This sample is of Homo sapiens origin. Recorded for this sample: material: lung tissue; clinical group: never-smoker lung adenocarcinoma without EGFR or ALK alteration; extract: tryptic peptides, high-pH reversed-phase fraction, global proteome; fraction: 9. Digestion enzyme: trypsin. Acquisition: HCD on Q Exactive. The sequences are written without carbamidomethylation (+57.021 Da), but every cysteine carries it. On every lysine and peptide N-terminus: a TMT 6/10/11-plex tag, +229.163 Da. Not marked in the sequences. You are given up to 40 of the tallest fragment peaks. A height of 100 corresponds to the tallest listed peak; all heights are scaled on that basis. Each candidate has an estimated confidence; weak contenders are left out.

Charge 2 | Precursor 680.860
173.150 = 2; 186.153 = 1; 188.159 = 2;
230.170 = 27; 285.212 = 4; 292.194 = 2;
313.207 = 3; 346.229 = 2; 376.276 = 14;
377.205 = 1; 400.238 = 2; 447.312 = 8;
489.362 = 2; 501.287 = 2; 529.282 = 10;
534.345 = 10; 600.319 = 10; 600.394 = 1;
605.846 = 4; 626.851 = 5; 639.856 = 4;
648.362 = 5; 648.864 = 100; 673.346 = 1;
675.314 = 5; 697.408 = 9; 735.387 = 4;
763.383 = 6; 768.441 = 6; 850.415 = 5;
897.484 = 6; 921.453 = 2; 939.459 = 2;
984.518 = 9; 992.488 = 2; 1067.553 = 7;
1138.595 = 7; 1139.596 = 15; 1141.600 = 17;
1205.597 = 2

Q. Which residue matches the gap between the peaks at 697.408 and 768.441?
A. Observed 71.033, residue mass 71.037, matched to alanine (A).

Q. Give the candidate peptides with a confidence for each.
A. M[+15.9949]SEAYSAK (99%)

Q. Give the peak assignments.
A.
mz,ion
376.276,y1
447.312,y2
534.345,y3
697.408,y4
768.441,y5
897.484,y6
984.518,y7
377.205,b1
400.238,b2-64
529.282,b3-64
600.319,b4-64
763.383,b5-64
850.415,b6-64
921.453,b7-64
648.864,p-64^2
230.170,tag ion

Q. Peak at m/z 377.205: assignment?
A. The ion at m/z 377.205 is b1, corresponding to the first residue (M), charge 1+.

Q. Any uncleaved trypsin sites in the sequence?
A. No missed cleavages.

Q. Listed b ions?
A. b1.